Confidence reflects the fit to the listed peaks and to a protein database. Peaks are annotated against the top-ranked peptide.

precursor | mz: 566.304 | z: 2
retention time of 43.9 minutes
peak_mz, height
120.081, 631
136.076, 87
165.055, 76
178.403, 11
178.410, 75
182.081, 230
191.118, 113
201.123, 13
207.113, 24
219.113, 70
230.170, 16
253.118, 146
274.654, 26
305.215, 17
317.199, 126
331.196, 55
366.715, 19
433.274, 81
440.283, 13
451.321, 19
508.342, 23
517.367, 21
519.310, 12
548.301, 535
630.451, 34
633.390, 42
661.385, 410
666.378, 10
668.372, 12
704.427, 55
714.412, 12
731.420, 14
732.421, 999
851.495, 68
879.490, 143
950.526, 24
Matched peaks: y1 +Y (182.081), y2 +A (253.118), b1 +(+304.21)-Q (433.274), b2 +D (548.301), b3 +I (661.385), b4 +A (732.421), b5 +F (879.490), b6 +A (950.526), b4-H2O (714.412), a3 (633.390), a4 (704.427), a5 (851.495), internal AF-CO (191.118), internal AF (219.113), F immonium (120.081), Y immonium (136.076), cleaved tag (305.215)
Proposed sequence: (+304.21)-QDIAFAY (99%)
Modifications: a TMTpro tag on the N-terminus
Calculated monoisotopic mass: 1130.5933 Da
Cleavages seen: 6 of 6
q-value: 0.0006
Precursor neutral mass: 1130.593 Da
Residues the ladder does not order: none

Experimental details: Biological source: Homo sapiens. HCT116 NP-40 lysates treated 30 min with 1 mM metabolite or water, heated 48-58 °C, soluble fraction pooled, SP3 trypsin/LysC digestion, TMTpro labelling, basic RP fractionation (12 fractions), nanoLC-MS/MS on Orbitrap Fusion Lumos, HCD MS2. The sample: strain: HCT116; material: cell lysate; extract: soluble fraction after 48-58 °C heat gradient; multiplexed treatments: water control, O-acetyl-ADP-ribose, ADP-ribose, nicotinamide, NAD, AMP (1 mM each). The peptides come from proteins digested with trypsin. Acquisition details: instrument Orbitrap Fusion Lumos, fragmentation HCD.